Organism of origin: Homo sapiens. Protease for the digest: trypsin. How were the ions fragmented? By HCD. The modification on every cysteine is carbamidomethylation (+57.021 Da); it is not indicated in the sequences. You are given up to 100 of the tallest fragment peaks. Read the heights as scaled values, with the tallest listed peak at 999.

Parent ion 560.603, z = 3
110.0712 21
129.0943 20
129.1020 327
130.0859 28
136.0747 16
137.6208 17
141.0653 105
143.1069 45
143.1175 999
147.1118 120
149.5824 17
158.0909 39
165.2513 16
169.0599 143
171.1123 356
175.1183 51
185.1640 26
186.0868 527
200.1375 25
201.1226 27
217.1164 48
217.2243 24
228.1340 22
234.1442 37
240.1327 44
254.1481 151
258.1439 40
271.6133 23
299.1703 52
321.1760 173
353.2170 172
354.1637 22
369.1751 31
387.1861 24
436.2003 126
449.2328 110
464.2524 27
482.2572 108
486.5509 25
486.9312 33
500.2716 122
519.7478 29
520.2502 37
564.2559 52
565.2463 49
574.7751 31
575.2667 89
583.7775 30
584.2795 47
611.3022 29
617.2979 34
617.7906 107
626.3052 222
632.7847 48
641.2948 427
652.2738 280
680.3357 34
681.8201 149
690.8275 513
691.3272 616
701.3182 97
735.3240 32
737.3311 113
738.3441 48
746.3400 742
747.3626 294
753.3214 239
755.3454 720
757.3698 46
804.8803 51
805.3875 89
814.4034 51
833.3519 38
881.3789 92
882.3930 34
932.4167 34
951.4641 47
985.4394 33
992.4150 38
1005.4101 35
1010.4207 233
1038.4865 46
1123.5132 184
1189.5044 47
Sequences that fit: {"ANIVDQSHLHDSSQK via the M+1 peak": "likely, 80%", "ANIVDQ[Deamidated]SHLHDSSQK": "long shot, 5%", "none of these": "long shot, 15%"}
From protein: Phosphoinositide 3-kinase regulatory subunit 4 (PIK3R4, Q99570)
Assignments (first sequence):
  147.1118 y1
  449.2328 y4
  564.2559 y5
  701.3182 y6
  814.4034 y7
  951.4641 y8
  1038.4865 y9
  519.7478 y9++
  583.7775 y10++
  641.2948 y11++
  690.8275 y12++
  747.3626 y13++
  186.0868 b2
  299.1703 b3
  129.1020 y1-H2O
  130.0859 y1-NH3
  258.1439 y2-NH3
  574.7751 y10-H2O++
  575.2667 y10-NH3++
  632.7847 y11-NH3++
  681.8201 y12-H2O++
  169.0599 b2-NH3
  158.0909 a2
  110.0712 imm. H
  520.2502 y9++ isotope
  584.2795 y10++ isotope
  691.3272 y12++ isotope